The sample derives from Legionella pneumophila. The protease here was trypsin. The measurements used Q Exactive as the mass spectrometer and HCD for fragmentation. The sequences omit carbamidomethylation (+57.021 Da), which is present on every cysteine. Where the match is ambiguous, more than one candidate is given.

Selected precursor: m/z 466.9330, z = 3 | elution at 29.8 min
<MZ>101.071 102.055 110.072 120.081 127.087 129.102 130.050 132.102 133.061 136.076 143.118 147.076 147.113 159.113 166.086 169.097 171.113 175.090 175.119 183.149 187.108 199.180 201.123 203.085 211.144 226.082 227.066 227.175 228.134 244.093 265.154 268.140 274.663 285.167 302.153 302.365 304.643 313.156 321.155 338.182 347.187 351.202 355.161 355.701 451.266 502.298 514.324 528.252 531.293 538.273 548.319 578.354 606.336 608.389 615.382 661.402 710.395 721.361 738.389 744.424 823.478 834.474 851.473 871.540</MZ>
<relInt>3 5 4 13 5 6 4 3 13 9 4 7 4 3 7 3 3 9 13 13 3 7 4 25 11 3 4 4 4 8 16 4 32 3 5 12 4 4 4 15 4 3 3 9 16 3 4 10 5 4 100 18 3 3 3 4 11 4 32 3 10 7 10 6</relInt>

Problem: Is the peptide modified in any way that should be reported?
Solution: No, none.

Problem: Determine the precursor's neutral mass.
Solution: That works out to 1397.777 Da: (m/z − 1.00728) × 3.

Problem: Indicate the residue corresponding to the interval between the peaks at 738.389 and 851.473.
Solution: The spacing of 113.084 matches leucine or isoleucine (L/I), whose residue mass is 113.084.

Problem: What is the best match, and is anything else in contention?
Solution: DQQRPLLPLYR 99%

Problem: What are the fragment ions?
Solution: y1 +R (175.119), y2 +Y (338.182), y3 +L (451.266), y4 +P (548.319), y4^2 (274.663), y5 +L (661.402), y7 +PL (871.540), y8^2 +R (514.324), y9^2 +Q (578.354), b2 +DQ (244.093), b4 +QR (528.252), b5^2 +P (313.156), b6 +L (738.389), b7 +L (851.473), y2-NH3 (321.155), y4-NH3 (531.293), b2-H2O (226.082), b2-NH3 (227.066), b5-NH3^2 (304.643), b6-NH3 (721.361), a6 (710.395), a7 (823.478), internal PL-CO (183.149), internal LL-CO (199.180), internal PL (211.144), internal LL (227.175), internal QR (285.167), immonium Q (101.071), immonium Y (136.076)

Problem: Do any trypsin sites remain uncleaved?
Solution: Missed sites: 0.